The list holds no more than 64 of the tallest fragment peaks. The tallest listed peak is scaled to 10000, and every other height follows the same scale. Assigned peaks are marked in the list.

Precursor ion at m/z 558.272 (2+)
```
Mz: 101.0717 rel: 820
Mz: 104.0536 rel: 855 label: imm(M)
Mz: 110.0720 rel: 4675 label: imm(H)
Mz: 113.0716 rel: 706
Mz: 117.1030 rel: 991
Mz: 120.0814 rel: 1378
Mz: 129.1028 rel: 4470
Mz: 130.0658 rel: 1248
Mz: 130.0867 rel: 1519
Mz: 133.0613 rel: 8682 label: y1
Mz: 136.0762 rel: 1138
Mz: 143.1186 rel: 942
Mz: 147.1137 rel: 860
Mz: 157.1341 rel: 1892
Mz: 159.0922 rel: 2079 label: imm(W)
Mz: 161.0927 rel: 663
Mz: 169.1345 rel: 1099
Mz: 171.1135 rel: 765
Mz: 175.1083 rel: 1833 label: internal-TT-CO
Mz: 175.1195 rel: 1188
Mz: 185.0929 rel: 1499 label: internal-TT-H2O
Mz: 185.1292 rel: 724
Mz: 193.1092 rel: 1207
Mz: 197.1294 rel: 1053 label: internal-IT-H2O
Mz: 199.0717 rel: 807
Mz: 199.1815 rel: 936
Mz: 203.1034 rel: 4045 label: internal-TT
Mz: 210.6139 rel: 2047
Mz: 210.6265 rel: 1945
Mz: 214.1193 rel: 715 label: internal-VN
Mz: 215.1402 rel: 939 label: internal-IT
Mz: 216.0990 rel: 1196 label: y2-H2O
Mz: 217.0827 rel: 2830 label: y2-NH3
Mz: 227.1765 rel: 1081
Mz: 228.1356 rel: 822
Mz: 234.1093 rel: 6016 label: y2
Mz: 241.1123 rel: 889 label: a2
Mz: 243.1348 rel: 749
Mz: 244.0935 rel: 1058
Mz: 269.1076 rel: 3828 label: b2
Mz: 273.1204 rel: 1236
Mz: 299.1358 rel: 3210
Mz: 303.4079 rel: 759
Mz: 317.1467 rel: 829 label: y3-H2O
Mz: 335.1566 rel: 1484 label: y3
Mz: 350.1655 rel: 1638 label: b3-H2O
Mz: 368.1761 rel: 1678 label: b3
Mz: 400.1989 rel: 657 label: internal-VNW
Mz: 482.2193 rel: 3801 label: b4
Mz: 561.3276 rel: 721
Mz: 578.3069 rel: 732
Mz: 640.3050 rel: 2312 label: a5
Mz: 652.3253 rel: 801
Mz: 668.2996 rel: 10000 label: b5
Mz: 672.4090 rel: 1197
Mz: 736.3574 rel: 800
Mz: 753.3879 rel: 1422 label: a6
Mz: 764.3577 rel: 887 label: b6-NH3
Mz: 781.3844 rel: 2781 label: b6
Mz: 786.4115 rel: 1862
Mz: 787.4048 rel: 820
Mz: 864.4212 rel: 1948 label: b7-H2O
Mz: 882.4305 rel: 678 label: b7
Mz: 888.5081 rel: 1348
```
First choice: HMVNWITTN
Assignment confidence: 99%
Also possible: -
PTMs: none; Elemental formula: C49H74N14O14S; Calculated mass: 1114.5230 Da; Share of listed intensity explained: 62%; Bonds covered: 7 of 8; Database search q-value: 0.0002; Taxon: Drosophila melanogaster; Neutral mass: 1114.529 Da

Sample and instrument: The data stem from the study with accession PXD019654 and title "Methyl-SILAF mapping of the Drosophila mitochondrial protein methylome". Species: Drosophila melanogaster. Protein cleavage by trypsin. Method used for fragmentation: HCD.